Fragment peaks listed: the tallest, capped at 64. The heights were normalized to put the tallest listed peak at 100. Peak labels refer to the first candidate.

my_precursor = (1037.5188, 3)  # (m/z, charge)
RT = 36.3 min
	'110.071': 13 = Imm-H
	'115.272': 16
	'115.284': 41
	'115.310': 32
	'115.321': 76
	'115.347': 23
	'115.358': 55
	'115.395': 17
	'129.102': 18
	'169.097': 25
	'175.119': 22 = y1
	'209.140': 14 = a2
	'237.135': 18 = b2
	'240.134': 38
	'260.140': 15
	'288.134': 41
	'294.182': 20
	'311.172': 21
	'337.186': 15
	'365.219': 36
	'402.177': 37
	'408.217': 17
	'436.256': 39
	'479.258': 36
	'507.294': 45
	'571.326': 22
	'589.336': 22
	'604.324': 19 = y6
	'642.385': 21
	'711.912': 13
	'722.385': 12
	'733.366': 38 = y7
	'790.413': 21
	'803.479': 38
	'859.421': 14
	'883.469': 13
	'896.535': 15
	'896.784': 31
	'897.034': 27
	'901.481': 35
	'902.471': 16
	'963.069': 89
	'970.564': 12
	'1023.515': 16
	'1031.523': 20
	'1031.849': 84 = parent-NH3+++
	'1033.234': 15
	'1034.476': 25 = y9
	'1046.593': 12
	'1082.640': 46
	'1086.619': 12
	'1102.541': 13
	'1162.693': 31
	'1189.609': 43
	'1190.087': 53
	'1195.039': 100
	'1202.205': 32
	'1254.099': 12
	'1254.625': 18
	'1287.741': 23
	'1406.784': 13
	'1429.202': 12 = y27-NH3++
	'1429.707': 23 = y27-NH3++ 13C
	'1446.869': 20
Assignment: HVIGENARVNAFANALARGDWDEAGVAMR
Confidence: 0.60

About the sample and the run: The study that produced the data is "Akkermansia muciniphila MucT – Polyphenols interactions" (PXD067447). Sample from Akkermansia muciniphila ATCC BAA-835. The digest was prepared with trypsin. Instrument: Orbitrap Exploris 480 (fragmentation by HCD).